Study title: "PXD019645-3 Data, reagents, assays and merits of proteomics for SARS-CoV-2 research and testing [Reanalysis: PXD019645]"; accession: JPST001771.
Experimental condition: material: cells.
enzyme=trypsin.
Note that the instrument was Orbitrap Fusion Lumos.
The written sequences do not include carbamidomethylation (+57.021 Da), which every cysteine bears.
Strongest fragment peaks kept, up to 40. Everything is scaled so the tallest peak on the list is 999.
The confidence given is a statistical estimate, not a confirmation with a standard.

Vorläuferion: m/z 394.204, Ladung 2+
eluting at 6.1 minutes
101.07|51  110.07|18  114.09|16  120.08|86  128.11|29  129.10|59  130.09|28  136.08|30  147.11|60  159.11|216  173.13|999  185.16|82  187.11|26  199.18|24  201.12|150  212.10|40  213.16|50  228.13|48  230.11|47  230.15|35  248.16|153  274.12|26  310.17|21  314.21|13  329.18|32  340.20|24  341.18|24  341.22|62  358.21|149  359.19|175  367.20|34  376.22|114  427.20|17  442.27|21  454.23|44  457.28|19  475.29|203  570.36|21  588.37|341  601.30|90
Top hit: SVFSGYK - secure
PTMs: none; Elemental formula: C37H54N8O11; Calculated mass: 786.3912 Da; Intensity explained: 19%; Backbone bonds with an ion: 5 of 6
Fragment matches: 159.11 a2; 601.30 y5; 120.08 Imm-F; 147.11 y1; 129.10 y1-H2O; 454.23 y4; 367.20 y3; 136.08 Imm-Y; 130.09 y1-NH3; 187.11 b2; 310.17 y2